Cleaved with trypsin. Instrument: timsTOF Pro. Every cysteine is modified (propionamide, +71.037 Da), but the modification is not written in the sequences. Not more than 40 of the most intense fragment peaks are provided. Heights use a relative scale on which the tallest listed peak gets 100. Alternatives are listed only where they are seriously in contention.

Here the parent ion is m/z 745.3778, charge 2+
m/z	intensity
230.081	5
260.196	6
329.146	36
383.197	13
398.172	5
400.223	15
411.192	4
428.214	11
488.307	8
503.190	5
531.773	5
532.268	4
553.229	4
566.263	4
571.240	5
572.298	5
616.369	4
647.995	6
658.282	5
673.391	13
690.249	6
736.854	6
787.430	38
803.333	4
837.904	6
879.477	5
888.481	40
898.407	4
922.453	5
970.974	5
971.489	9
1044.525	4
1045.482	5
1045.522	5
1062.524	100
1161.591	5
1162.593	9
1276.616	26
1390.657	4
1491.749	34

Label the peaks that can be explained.
260.196: y2, 488.307: y4, 616.369: y5, 673.391: y6, 787.430: y7, 888.481: y8, 1062.524: y9, 531.773: y9++, 1161.591: y10, 1276.616: y11, 1390.657: y12, 329.146: b3, 428.214: b4, 1044.525: y9-H2O, 1045.482: y9-NH3, 572.298: y10-H2O++, 411.192: b4-NH3, 736.854: precursor-NH3++, 503.190: internal NDVC, 1045.522: y9-H2O M+1

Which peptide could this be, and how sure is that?
VNDVCTNGQDLIK [confident]

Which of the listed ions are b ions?
b3 and b4.

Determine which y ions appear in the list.
y2, y4, y5, y6, y7, y8, y9, y10, y11 and y12.

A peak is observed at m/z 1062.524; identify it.
m/z 1062.524 is y9: the last 9 residues (CTNGQDLIK), charge 1+.